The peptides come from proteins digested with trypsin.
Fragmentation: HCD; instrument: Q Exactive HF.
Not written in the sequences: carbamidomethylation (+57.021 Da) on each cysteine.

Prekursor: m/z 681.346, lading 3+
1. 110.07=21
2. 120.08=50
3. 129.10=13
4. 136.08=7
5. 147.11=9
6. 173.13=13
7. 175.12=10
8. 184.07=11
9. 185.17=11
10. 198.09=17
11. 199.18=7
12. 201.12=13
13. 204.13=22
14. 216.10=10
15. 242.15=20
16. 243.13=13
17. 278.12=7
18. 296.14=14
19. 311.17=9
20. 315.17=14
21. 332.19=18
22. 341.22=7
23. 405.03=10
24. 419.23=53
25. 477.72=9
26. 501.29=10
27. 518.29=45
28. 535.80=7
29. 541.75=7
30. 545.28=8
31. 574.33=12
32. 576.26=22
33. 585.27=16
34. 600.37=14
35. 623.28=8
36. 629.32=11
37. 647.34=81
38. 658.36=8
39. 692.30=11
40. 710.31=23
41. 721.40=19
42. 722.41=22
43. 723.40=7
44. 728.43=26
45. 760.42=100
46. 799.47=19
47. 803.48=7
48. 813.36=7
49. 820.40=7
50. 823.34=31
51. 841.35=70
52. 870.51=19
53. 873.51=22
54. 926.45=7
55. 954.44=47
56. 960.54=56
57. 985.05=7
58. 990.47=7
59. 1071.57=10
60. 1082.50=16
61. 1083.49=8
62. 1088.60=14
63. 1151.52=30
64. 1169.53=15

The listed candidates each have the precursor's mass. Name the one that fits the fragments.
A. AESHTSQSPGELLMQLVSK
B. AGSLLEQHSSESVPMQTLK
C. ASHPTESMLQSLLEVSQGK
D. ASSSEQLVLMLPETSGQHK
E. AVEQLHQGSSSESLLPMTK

The answer is C. Per candidate, the matched b and y ions number 1 for A, 2 for B, 20 for C, 1 for D and 1 for E.

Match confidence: very strong
Fragment annotation:
110.07,H immonium
129.10,y1-18
147.11,y1
173.13,int. SL-28
198.09,int. QS-18
201.12,int. SL
204.13,y2
216.10,int. QS
242.15,int. LQ
243.13,int. LE
278.12,b3-18
296.14,b3
315.17,y3-17
332.19,y3
419.23,y4
477.72,b9(2+)
518.29,y5
535.80,y10-18(2+)
541.75,b10(2+)
576.26,b11-18(2+)
585.27,b11(2+)
623.28,b6
629.32,y6-18
647.34,y6
658.36,y12-17(2+)
692.30,b7-18
710.31,b7
760.42,y7
813.36,a8
823.34,b8-18
841.35,b8
873.51,y8
926.45,a9
954.44,b9
960.54,y9
1071.57,y10-17
1082.50,b10
1088.60,y10
1151.52,b11-18
1169.53,b11